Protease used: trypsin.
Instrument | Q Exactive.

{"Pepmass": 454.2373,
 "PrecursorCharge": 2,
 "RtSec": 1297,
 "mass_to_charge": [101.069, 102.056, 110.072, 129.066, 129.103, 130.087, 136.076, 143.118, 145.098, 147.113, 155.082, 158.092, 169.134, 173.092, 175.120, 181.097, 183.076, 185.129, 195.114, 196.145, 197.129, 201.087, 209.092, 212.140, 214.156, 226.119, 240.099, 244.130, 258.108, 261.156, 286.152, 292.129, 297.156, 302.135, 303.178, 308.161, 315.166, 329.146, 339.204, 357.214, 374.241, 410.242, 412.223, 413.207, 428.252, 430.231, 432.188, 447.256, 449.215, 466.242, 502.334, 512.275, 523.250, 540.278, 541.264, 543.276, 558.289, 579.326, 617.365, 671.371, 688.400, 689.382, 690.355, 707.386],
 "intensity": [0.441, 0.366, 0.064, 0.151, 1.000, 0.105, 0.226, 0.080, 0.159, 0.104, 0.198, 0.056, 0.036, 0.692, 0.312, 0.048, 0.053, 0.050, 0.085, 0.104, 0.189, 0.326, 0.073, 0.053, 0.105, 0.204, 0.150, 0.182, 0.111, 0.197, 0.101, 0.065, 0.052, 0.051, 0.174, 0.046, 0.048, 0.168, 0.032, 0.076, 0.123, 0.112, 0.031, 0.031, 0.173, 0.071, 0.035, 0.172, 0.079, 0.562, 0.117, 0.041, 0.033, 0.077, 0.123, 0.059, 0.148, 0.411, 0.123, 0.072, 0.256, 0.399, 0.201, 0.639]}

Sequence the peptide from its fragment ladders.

In neutral form, the 2+ precursor at m/z 454.2373 has a mass of 906.460 Da.

Series: y; read from: C-terminus; start: water plus a proton (19.018):
y1 175.120: +156.102 = R
y2 303.178: +128.058 = Q
y3 466.242: +163.064 = Y
y4 579.326: +113.084 = L/I
y5 707.386: +128.060 = Q
The gap from the last y ion to the whole peptide (MH+) is 200.08, which corresponds to a gap that fits A + E (order open)

b series, read from the N-terminus, beginning at a proton (1.007):
b2 201.087: +200.080 = a gap that fits A + E (order open)
b3 329.146: +128.059 = Q

Combined: [200.080]QLYQR. These steps give only the mass of each gap. L = Leu or Ile.

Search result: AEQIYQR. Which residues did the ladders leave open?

AE weighs 200.080, for the gap of 200.080.
Its calculated mass is 906.456 Da, and the precursor gives 906.460.

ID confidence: 0.99
Peak identities: [(173.092, "a2"), (707.386, "y5"), (466.242, "y3"), (579.326, "y4"), (102.056, "imm(E)"), (201.087, "b2"), (175.120, "y1"), (136.076, "imm(Y)"), (690.355, "y5-NH3"), (303.178, "y2"), (329.146, "b3"), (286.152, "y2-NH3"), (449.215, "y3-NH3"), (158.092, "y1-NH3"), (183.076, "b2-H2O")]